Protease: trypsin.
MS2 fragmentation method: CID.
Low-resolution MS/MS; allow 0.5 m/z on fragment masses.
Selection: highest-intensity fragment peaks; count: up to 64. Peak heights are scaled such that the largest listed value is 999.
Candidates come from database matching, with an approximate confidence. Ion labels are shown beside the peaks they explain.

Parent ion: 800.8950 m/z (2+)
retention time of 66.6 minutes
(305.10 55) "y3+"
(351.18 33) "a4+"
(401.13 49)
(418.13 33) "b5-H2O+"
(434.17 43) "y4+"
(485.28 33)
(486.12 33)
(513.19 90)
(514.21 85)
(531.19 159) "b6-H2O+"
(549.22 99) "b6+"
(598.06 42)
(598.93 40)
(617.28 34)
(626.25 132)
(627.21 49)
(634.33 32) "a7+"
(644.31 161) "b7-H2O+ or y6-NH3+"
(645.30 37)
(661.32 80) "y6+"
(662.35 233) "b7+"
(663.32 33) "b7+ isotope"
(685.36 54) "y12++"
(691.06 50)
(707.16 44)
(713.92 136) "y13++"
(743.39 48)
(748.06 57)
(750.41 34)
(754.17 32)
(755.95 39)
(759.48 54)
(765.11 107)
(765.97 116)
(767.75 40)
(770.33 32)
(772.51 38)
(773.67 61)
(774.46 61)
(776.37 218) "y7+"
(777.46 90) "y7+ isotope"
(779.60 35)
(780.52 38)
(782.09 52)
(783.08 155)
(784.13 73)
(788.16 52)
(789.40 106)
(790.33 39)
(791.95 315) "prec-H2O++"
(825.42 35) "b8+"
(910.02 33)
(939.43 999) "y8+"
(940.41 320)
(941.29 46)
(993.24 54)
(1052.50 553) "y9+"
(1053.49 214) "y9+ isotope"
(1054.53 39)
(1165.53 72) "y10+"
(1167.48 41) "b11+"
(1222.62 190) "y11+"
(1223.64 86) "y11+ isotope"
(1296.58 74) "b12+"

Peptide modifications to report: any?
No, none.

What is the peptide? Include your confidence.
SSGFGLIYDNLESAK (99%)

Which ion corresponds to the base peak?
Peak m/z 939.43 -> y8+: the last 8 residues (YDNLESAK), charge 1+.

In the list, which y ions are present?
y3, y4, y6, y7, y8, y9, y10, y11, y12 and y13.